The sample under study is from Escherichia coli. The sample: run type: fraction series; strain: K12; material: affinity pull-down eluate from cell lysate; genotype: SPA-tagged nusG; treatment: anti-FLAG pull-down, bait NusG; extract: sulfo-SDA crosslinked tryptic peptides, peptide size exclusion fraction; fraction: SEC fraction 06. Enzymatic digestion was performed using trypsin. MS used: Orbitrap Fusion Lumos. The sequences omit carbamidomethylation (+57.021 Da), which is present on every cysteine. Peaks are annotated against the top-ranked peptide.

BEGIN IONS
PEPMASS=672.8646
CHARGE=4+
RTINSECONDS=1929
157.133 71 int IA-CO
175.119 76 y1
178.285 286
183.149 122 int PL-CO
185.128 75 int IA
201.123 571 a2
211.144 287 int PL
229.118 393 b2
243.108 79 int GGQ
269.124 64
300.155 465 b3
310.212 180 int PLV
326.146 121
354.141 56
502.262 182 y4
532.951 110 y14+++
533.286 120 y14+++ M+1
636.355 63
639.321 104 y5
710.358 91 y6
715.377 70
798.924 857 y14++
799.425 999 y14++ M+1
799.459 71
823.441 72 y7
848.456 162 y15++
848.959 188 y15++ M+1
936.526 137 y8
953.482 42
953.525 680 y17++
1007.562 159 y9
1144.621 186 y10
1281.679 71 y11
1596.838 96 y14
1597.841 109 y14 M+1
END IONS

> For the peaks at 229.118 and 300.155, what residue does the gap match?
Delta = 71.037; match: alanine (A) (residue mass 71.037).

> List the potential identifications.
DIALGGQGAPLVPAFHHALLAHPTER - 99%

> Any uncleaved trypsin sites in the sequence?
Zero missed sites.

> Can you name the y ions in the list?
y1, y4, y5, y6, y7, y8, y9, y10, y11, y14, y15 and y17.

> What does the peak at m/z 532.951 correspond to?
The ion y14+++ accounts for m/z 532.951: the last 14 residues (PAFHHALLAHPTER), charge 3+.